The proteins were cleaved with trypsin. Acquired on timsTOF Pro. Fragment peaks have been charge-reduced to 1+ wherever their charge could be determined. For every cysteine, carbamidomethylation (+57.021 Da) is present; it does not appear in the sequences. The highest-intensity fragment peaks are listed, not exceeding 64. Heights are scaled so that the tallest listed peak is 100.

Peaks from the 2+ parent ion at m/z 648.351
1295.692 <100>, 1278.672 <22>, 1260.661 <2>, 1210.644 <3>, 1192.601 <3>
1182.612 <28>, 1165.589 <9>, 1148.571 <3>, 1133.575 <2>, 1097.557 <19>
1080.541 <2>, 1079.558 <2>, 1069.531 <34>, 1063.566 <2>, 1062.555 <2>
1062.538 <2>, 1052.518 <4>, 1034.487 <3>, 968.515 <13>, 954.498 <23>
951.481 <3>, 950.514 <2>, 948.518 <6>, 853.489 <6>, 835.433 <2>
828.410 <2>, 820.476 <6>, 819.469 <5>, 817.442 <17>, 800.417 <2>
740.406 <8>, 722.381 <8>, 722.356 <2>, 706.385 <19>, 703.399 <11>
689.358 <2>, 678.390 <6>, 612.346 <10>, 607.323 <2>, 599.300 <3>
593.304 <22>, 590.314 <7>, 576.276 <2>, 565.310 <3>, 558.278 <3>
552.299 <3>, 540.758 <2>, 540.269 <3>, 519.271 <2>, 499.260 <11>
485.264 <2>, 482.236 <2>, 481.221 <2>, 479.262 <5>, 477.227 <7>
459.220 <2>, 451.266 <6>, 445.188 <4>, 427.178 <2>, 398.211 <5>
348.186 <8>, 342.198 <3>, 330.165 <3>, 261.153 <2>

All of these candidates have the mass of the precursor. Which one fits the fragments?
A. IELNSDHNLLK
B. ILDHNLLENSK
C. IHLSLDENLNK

Candidate B, ILDHNLLENSK. Matched b and y ions per candidate: 1 for A, 15 for B and 3 for C.

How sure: 0.99
Fragment matches: 348.19 y(3); 477.23 y(4); 590.31 y(5); 703.40 y(6); 817.44 y(7); 954.50 y(8); 1069.53 y(9); 1182.61 y(10); 342.20 b(3); 479.26 b(4); 593.30 b(5); 706.39 b(6); 819.47 b(7); 948.52 b(8); 1062.56 b(9); 459.22 y(4)-H2O; 800.42 y(7)-NH3; 1165.59 y(10)-NH3; 576.28 b(5)-NH3; 689.36 b(6)-NH3; 451.27 a(4); 565.31 a(5); 678.39 a(6); 1295.69 precursor; 1063.57 b(9) 13C